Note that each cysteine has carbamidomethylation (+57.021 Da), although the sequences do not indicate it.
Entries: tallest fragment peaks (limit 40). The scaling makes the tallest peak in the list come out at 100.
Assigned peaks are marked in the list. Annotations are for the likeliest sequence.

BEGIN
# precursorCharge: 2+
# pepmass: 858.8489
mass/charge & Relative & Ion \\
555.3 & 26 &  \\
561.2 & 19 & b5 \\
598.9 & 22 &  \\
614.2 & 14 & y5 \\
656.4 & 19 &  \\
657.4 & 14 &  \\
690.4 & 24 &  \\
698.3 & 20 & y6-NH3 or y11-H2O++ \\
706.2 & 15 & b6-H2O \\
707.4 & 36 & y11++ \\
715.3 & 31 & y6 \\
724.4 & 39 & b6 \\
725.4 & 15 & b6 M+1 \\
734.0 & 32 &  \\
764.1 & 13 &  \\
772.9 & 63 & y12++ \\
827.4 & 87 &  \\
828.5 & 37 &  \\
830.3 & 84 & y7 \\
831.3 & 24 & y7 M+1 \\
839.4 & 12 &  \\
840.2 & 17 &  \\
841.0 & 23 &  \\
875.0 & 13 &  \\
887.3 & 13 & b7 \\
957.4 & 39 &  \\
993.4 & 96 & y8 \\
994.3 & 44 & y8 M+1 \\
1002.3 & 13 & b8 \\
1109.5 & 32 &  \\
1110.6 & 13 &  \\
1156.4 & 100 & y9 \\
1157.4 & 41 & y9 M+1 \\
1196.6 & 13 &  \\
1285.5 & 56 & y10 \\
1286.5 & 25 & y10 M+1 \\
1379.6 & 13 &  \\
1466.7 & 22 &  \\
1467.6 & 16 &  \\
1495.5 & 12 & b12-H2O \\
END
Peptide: ATMQEYYDTCSYGK
Match confidence: near certain, 99%
Theoretical neutral mass: 1715.6807 Da
Error: +1.5 ppm
Bonds covered: 8 of 13
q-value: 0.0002
Measured neutral mass: 1715.683 Da
Order not shown by the fragments: A1-T2, C10-K14

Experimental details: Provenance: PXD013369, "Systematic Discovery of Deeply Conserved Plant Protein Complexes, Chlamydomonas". Species: Chlamydomonas reinhardtii. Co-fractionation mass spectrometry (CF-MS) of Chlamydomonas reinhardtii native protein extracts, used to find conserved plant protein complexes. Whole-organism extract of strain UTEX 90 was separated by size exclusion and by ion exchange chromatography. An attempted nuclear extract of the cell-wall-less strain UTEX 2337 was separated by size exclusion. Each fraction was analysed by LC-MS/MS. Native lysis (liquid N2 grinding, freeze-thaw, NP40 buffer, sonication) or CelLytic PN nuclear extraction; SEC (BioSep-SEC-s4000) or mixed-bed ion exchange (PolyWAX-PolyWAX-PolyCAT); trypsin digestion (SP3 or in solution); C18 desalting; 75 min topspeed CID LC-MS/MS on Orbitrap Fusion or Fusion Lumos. Conditions of this sample: run type: fraction series; strain: UTEX 2337 (cell wall-less); material: whole cells; extract: nuclear extract (CelLytic PN kit); method: size exclusion fractionation (BioSep-SEC-s4000), Orbitrap Fusion; fraction: 14. enzyme=trypsin. Expect fragment mass errors of up to 0.5 m/z.